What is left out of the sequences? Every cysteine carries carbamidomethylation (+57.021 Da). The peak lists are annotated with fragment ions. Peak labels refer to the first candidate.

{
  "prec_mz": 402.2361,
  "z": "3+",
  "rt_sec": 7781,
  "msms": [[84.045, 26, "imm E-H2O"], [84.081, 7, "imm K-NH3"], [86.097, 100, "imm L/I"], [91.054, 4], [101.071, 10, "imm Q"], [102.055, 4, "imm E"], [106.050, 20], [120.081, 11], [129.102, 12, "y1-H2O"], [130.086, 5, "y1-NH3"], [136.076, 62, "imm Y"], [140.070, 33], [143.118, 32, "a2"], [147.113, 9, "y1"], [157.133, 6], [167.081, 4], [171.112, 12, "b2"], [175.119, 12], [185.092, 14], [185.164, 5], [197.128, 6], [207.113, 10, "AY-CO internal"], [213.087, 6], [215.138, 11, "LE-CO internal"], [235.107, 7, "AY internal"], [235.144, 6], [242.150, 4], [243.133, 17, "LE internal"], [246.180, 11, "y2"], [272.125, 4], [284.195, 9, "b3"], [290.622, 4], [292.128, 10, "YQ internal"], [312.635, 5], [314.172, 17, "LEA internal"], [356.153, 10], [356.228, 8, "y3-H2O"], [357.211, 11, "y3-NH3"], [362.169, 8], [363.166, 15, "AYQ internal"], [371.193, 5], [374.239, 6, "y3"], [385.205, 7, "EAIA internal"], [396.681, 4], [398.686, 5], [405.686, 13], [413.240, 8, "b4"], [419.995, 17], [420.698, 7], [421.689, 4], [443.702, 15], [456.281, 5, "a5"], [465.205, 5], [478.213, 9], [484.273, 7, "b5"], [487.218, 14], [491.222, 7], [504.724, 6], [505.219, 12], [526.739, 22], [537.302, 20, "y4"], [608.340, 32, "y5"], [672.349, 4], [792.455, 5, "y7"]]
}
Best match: AVLEAIAYQVK (99%)
Modifications: none | Elemental formula: C56H93N13O16 | Calculated monoisotopic mass: 1203.6863 Da | Error: +0.1 ppm | Observed mass: 1203.686 Da | Residues the ladder does not order: A1-V2

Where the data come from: Sample: Phormidium sp. OSCR. Sample details: material: cell pellet; treatment: 13C-bicarbonate (2% 13C); setting: stirred photobioreactor, 16:8 h light:dark. Peptides were produced with trypsin as the protease. Instrument = Q Exactive; fragmentation = HCD.